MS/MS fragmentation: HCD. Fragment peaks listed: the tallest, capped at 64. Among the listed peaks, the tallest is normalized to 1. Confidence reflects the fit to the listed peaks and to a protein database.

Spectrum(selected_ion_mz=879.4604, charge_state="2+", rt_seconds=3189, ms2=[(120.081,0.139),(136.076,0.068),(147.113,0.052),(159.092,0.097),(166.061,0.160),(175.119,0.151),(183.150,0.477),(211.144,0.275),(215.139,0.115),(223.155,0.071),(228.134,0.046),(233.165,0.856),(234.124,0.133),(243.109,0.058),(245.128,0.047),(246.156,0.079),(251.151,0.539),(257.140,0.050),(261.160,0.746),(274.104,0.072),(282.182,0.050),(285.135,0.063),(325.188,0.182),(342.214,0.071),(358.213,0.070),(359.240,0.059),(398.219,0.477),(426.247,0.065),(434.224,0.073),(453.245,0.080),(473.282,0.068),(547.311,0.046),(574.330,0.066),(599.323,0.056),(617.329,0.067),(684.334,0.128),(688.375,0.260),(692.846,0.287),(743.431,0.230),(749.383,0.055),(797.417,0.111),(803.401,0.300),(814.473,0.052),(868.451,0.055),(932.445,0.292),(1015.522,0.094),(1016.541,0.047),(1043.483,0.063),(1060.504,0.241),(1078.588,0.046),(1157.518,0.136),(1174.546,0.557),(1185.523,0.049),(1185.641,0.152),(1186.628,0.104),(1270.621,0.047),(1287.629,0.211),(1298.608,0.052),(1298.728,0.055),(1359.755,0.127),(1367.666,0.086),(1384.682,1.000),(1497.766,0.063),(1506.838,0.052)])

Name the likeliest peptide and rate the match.
FLLPLNQEDNTNLAR (prob. 0.99)

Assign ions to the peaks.
y1 at 175.119, y2 at 246.156, y3 at 359.240, y4 at 473.282, y5 at 574.330, y6 at 688.375, y7 at 803.401, y8 at 932.445, y9 at 1060.504, y10 at 1174.546, y11 at 1287.629, y12 at 1384.682, y12²⁺ at 692.846, y13 at 1497.766, y13²⁺ at 749.383, b2 at 261.160, y3-NH3 at 342.214, y9-NH3 at 1043.483, y10-NH3 at 1157.518, y12-NH3 at 1367.666, y12-NH3²⁺ at 684.334, y14-NH3²⁺ at 797.417, a2 at 233.165, int. LP-CO at 183.150, int. LP at 211.144, int. LN at 228.134, int. NQ at 243.109, int. PLN at 325.188, int. PLNQ at 453.245, Imm-F at 120.081

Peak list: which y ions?
y1, y2, y3, y4, y5, y6, y7, y8, y9, y10, y11, y12 and y13.

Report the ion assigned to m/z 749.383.
m/z 749.383 is y13²⁺: the last 13 residues (LPLNQEDNTNLAR), charge 2+.

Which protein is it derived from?
Protein arginine N-methyltransferase 5 (PRMT5, O14744), residues 122 to 136.